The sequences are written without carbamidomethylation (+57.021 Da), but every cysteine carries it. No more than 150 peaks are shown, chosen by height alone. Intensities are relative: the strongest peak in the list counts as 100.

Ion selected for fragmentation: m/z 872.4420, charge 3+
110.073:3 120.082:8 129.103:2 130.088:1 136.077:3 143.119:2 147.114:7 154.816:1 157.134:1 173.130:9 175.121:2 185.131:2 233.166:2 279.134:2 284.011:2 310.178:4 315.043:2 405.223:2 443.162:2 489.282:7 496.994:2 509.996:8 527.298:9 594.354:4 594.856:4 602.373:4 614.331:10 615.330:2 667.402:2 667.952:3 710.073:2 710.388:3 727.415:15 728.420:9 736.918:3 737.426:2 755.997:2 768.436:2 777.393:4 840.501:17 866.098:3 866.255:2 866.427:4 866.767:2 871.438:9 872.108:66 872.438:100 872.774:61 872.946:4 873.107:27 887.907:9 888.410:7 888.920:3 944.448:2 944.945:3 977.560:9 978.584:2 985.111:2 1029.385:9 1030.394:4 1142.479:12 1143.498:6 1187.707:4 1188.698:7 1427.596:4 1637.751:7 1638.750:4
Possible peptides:
- ENEDREAGELPTSPLHLLSPGTPR (0.90)
Theoretical neutral mass: 2614.2987 Da
Precursor mass error: +2.1 ppm
Share of listed intensity explained: 20%
Backbone bonds with an ion: 8 of 23
Source protein: Lethal(3)malignant brain tumor-like protein 2 (L3MBTL2, Q969R5)
Location: 55-78
Species: Homo sapiens
Residues whose order the peaks leave open: E1-L10, P11-S13, P14-L15, P20-P23
Peak assignments: 110.073 is imm H, 175.121 is y1, 489.282 is y9++, 527.298 is y5, 594.354 is y11++, 594.856 is y11++ M+1, 614.331 is y6, 615.330 is y6 M+1, 710.388 is y7-NH3, 727.415 is y7, 728.420 is y7 M+1, 736.918 is y14++, 737.426 is y14++ M+1, 840.501 is y8, 977.560 is y9, 1143.498 is b10, 1187.707 is y11

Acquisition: The sample is from Homo sapiens. Fragmentation used: HCD.